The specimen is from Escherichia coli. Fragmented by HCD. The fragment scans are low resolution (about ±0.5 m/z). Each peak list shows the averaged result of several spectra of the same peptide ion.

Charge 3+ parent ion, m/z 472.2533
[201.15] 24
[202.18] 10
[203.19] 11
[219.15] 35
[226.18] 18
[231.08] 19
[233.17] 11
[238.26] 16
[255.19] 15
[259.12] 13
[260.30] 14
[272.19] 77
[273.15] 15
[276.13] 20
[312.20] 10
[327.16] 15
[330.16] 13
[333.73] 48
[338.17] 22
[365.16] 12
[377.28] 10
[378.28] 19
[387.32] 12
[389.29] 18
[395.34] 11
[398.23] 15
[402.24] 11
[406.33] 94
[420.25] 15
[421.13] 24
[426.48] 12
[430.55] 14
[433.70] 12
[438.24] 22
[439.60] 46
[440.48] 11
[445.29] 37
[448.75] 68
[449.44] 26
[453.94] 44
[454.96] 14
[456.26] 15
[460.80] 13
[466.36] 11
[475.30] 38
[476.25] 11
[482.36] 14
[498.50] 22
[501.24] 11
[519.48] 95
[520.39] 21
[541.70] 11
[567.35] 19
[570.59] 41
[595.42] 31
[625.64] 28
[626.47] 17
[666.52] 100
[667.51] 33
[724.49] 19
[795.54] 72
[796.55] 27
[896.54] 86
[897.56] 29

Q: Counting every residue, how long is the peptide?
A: Its length is 12 residues.

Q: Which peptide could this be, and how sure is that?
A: M(+15.99)QGSVTEFL(+6.02)KPR
Confidence in the match: almost certain

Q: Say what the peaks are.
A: 255.19 y2-17; 259.12 b2-17; 272.19 y2; 276.13 b2; 398.23 y6^2; 402.24 b4-18; 420.25 b4; 448.75 b8^2 or y7^2; 466.36 precursor-18^3; 498.50 y8^2; 501.24 b5-18; 519.48 y4; 520.39 y4 13C; 570.59 y10^2; 666.52 y5; 667.51 y5 13C; 795.54 y6; 796.55 y6 13C; 896.54 y7 or b8

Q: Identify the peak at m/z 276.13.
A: At m/z 276.13 the ion is b2, which denotes the first 2 residues (MQ), charge 1+.

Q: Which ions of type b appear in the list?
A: b2 and b4.

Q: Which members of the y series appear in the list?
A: y2, y4, y5, y6, y8 and y10.